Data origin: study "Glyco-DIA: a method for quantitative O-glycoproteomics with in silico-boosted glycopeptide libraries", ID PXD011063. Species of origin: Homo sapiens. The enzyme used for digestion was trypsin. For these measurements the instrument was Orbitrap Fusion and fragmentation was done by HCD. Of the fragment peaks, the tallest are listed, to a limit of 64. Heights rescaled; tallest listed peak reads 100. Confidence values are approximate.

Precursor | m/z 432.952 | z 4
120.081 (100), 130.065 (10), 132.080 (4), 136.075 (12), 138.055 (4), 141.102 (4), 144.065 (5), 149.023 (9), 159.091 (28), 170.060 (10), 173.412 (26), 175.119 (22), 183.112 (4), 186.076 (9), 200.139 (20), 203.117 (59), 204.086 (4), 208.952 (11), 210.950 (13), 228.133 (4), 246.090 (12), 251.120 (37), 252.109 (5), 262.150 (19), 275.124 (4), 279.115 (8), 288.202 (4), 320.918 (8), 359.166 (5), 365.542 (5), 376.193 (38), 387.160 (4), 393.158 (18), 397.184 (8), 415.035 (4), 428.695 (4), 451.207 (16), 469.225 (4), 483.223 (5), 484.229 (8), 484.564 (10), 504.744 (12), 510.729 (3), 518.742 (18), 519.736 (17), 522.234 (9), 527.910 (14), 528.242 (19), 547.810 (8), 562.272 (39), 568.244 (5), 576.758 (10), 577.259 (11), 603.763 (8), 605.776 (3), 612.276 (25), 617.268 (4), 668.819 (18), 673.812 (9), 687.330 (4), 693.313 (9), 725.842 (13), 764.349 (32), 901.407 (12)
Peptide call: FMNLANHHAMWNSR
Assignment confidence: almost certain
Competing matches: n/a
Elemental formula: C75H109N25O19S2
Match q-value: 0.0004
Source protein: Proteasome adapter and scaffold protein ECM29 (ECPAS, Q5VYK3)
Protein positions: 1085-1098
Protein's organism: Homo sapiens
Residues the ladder does not order: none
Interpreted peaks: F immonium = 120.08, y4 = 562.27, y3 = 376.19, a2 = 251.12, y6 = 764.35, W immonium = 159.09, y10^2 = 612.28, y1 = 175.12, NL-CO internal = 200.14, y2 = 262.15, y13^3 isotope = 528.24, y11^2 = 668.82, b3 = 393.16, b9^2 = 518.74, y8^2 = 519.74, y7^2 = 451.21, y13^3 = 527.91, y12^2 = 725.84, y7 = 901.41, MN internal = 246.09, y9^2 isotope = 577.26, y12^3 isotope = 484.56, y9^2 = 576.76, y5 = 693.31, y10-NH3^2 = 603.76, y12^3 = 484.23, b2 = 279.12, NH internal = 252.11, y3-NH3 = 359.17, y9-NH3^2 = 568.24, b8^2 = 483.22, NL internal = 228.13, HH internal = 275.12, parent-NH3^4 = 428.70, y8-H2O^2 = 510.73